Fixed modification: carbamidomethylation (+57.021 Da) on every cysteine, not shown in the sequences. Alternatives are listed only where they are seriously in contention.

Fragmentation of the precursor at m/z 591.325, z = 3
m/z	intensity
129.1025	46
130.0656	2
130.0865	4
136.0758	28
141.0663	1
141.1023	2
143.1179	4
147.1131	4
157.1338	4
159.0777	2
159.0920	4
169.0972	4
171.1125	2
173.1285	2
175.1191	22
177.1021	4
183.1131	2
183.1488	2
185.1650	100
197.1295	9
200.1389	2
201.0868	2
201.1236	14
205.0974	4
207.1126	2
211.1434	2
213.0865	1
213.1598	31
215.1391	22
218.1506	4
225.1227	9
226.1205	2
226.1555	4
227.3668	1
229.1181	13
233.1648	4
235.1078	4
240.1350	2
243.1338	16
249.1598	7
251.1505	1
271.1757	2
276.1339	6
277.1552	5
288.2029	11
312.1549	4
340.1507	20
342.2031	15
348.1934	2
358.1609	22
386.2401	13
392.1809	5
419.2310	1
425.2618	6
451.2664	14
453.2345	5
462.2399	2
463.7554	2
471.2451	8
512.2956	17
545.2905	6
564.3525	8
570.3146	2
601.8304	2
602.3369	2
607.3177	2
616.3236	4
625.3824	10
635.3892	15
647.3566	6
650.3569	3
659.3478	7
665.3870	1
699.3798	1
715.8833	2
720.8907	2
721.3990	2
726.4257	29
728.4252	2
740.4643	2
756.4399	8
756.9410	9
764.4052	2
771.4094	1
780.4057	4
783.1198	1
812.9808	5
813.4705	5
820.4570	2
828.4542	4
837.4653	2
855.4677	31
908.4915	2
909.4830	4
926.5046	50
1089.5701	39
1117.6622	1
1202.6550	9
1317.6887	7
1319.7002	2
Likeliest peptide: VIELDLYAETLSHLR, probability 0.99
Monoisotopic mass: 1770.9516 Da | Organism: Myxococcus xanthus | Order not shown by the fragments: V1-I2
Labelled peaks: 136.0758 (imm(Y)), 173.1285 (int. LS-CO), 175.1191 (y1), 183.1131 (int. LS-H2O), 185.1650 (a2), 197.1295 (int. TL-H2O), 201.0868 (int. AE), 201.1236 (int. LS), 207.1126 (int. YA-CO), 213.1598 (b2), 215.1391 (int. TL), 225.1227 (int. IE-H2O), 229.1181 (int. LD), 235.1078 (int. YA), 243.1338 (int. IE), 249.1598 (int. LY-CO), 251.1505 (int. HL), 271.1757 (y2-NH3), 277.1552 (int. LY), 288.2029 (y2), 340.1507 (int. ELD-H2O), 342.2031 (b3), 348.1934 (int. LYA), 358.1609 (int. ELD), 392.1809 (int. DLY), 419.2310 (y7-H2O++), 425.2618 (y3), 451.2664 (int. LSHL), 463.7554 (y8++), 471.2451 (int. IELD), 512.2956 (y4), 545.2905 (y9++), 570.3146 (b5), 601.8304 (y10++), 602.3369 (y10++ 13C), 625.3824 (y5), 659.3478 (y11++), 665.3870 (b6-H2O), 715.8833 (y12++), 726.4257 (y6), 771.4094 (y13-H2O++), 780.4057 (y13++), 828.4542 (b7-H2O), 837.4653 (y7-H2O), 855.4677 (y7), 908.4915 (y8-H2O), 909.4830 (y8-NH3), 926.5046 (y8), 1089.5701 (y9), 1202.6550 (y10), 1317.6887 (y11)

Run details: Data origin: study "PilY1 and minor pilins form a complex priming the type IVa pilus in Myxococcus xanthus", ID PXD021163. Derived from Myxococcus xanthus DK 1622. Sample details: strain: DK1622 derivative. Enzyme: trypsin. Spectra were acquired on Q Exactive.